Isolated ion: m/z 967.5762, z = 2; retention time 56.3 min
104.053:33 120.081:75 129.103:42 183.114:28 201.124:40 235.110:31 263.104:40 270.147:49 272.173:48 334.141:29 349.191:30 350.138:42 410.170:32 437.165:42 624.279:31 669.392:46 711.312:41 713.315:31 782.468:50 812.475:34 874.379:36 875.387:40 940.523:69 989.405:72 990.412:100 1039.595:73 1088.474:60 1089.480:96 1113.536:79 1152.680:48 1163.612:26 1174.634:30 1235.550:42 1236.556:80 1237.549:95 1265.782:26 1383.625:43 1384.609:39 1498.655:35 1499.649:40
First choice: IAIIEELLVQAEGLGIPR (90%)
Mods: none; Share of listed intensity explained: 20%; Backbone bonds with an ion: 6 of 17; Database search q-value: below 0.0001; Species: Nitratidesulfovibrio vulgaris; Neutral mass: 1933.138 Da
Fragment matches:
104.053 33 ?
120.081 75 ?
129.103 42 ?
183.114 28 ?
201.124 40 ?
235.110 31 ?
263.104 40 ?
270.147 49 ?
272.173 48 y2
334.141 29 ?
349.191 30 ?
350.138 42 ?
410.170 32 ?
437.165 42 ?
624.279 31 ?
669.392 46 b6
711.312 41 ?
713.315 31 ?
782.468 50 b7
812.475 34 y8
874.379 36 ?
875.387 40 ?
940.523 69 y9
989.405 72 ?
990.412 100 ?
1039.595 73 y10
1088.474 60 ?
1089.480 96 ?
1113.536 79 ?
1152.680 48 y11
1163.612 26 ?
1174.634 30 ?
1235.550 42 ?
1236.556 80 ?
1237.549 95 ?
1265.782 26 y12
1383.625 43 ?
1384.609 39 ?
1498.655 35 ?
1499.649 40 ?
Likely interfering peptide: ISSFDFFVDYSGSMAMK, charge 2, m/z 966.44; its peaks: 201.124 b2 | 349.191 y3 | 874.379 y8 | 1088.474 y10 | 1235.550 y11

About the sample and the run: Organisms in this study: Nitratidesulfovibrio vulgaris str. Hildenborough and Methanococcus maripaludis S2. Recorded for this sample: material: whole cells; medium: CCMA medium, anaerobic, 37 °C; time: stationary phase. Enzyme used for proteolysis: trypsin. Instrument: Orbitrap Exploris 480, HCD.